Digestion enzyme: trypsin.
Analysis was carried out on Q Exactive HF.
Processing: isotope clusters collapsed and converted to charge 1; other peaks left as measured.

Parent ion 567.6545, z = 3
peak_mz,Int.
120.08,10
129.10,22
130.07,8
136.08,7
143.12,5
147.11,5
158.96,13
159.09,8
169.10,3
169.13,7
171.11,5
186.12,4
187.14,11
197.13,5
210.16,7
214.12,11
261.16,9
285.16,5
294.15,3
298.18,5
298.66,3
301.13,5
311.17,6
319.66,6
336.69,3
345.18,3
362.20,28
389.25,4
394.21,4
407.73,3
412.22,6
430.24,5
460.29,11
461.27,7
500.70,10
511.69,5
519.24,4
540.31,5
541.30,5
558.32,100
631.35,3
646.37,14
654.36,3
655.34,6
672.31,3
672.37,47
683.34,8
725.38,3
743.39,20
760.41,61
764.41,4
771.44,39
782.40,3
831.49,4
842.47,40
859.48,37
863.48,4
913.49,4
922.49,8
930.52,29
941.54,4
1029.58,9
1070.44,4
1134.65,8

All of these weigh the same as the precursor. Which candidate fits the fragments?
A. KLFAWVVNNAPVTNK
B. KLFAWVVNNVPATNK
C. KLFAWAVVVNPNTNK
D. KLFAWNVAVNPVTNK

Result: D, KLFAWNVAVNPVTNK.

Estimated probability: 99%
Ion assignments:
* 558.32 = y5+
* 760.41 = b6+
* 672.37 = y6+
* 842.47 = y8+
* 771.44 = y7+
* 859.48 = b7+
* 930.52 = b8+
* 362.20 = y3+
* 129.10 = y1-H2O+
* 743.39 = b6-NH3+
* 646.37 = b5+
* 460.29 = b4+
* 214.12 = internal NV
* 120.08 = immonium F
* 261.16 = y2+
* 1029.58 = b9+
* 159.09 = immonium W
* 461.27 = y4+
* 169.13 = internal PV-CO
* 655.34 = y6-NH3+
* 412.22 = internal NPVT
* 311.17 = internal VNP
* 301.13 = internal WN
* 147.11 = y1+
* 430.24 = b7++
* 197.13 = internal PV
* 171.11 = internal VA
* 143.12 = internal VA-CO
* 285.16 = internal NVA
* 541.30 = y5-NH3+
* 298.18 = internal PVT
* 540.31 = y5-H2O+
* 913.49 = b8-NH3+
* 519.24 = internal FAWN
* 389.25 = b3+
* 831.49 = a7+
* 186.12 = b3-H2O++
* 941.54 = y9+
* 336.69 = y6++
* 654.36 = y6-H2O+
* 345.18 = y3-NH3+